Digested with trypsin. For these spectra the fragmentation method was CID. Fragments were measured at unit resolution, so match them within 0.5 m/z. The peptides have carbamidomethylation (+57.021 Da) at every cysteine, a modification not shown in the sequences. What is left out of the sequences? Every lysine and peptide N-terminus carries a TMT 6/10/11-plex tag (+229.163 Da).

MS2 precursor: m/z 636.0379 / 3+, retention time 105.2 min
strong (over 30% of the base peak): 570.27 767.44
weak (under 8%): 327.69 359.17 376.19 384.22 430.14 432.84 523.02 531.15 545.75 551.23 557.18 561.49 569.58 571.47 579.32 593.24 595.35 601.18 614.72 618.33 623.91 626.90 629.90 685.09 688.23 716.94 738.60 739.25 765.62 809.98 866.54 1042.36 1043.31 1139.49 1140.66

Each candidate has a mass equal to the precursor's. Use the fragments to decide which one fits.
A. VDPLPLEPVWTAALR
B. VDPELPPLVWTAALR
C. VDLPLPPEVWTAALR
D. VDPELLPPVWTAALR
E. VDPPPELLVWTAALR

VDLPLPPEVWTAALR, labeled C.

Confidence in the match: near certain, 99%
Marked peaks:
570.27  y10++
767.44  b5
595.35  b9++
1042.36  y9
809.98  b13++
557.18  b3
626.90  y11++
1139.49  y10
531.15  y5
430.14  y4
688.23  b10++
866.54  b14++
1043.31  y9 iso1
1140.66  y10 iso1